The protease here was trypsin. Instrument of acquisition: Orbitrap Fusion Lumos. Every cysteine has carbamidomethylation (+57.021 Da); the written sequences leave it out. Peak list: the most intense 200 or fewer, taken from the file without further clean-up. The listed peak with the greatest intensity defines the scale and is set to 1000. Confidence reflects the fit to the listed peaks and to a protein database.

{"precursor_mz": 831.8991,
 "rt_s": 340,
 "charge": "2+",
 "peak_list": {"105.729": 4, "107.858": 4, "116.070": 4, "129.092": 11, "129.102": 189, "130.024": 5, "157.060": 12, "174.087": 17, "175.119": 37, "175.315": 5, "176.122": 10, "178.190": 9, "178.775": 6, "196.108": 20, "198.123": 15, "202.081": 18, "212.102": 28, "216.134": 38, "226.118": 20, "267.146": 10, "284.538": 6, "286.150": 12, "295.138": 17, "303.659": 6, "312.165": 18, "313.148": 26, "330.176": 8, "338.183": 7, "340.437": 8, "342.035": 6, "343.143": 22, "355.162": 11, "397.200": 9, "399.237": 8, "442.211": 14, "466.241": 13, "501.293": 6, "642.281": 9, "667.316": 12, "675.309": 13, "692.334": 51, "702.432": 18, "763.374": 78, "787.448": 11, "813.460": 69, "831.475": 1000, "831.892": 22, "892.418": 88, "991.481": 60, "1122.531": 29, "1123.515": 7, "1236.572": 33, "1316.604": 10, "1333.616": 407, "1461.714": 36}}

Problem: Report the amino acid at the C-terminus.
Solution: It is arginine (R).

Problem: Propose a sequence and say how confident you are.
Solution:
#1 NSKPNMVEAPEQYR, 99%

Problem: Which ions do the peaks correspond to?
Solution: y11 at 1333.616; y7 at 892.418; y6 at 763.374; y8 at 991.481; y5 at 692.334; int(SK) at 216.134; y1 at 175.119; y12 at 1461.714; y10 at 1236.572; y9 at 1122.531; int(PN) at 212.102; b3-NH3 at 313.148; int(PNM) at 343.143; b3-H2O at 312.165; b2 at 202.081; a2 at 174.087; int(SK-H2O) at 198.123; b8-NH3²⁺ at 442.211; y3 at 466.241; y5-NH3 at 675.309; y11²⁺ at 667.316; int(PEQ) at 355.162; y1 13C at 176.122; y11-NH3 at 1316.604; b3 at 330.176; y2 at 338.183

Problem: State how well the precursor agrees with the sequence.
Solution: The deviation from the calculated m/z of 831.8989 is +0.3 ppm.